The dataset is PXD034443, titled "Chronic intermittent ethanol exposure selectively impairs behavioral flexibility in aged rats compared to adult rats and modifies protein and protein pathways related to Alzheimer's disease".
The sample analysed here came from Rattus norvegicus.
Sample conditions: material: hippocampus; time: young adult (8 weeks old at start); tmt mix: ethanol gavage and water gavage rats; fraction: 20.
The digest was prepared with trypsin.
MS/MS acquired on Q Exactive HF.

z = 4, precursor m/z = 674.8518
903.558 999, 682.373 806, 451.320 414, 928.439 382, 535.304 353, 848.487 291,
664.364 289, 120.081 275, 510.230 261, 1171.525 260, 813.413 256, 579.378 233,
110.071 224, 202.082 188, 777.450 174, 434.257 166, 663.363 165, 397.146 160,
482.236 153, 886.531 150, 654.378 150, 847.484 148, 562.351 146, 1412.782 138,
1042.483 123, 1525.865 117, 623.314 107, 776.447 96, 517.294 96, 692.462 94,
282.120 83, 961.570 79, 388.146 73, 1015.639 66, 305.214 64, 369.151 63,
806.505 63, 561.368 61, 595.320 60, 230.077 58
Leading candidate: [+304.2071]-ETFMDNEIDGSHLPNLQK[+304.2071] - almost certain
Mods: a TMTpro tag on the N-terminus and a TMTpro tag on K18
Formula: C105[13C]14H188N26[15N]4O38S
Calculated mass: 2695.3773 Da
Observed mass: 2695.378 Da
Ions assigned: 110.071: immonium H, 120.081: immonium F, 202.082: internal DN-CO, 230.077: internal DN, 282.120: internal GSH, 305.214: whole tag, 397.146: internal DGSH, 434.257: b1, 451.320: y1, 517.294: b2-H2O, 535.304: b2, 561.368: y2-H2O, 562.351: y2-NH3, 579.378: y2, 654.378: a3, 664.364: b3-H2O, 682.373: b3, 692.462: y3, 806.505: y4, 813.413: b4, 886.531: y5-NH3, 903.558: y5, 928.439: b5, 1042.483: b6, 1171.525: b7, 1412.782: y10, 1525.865: y11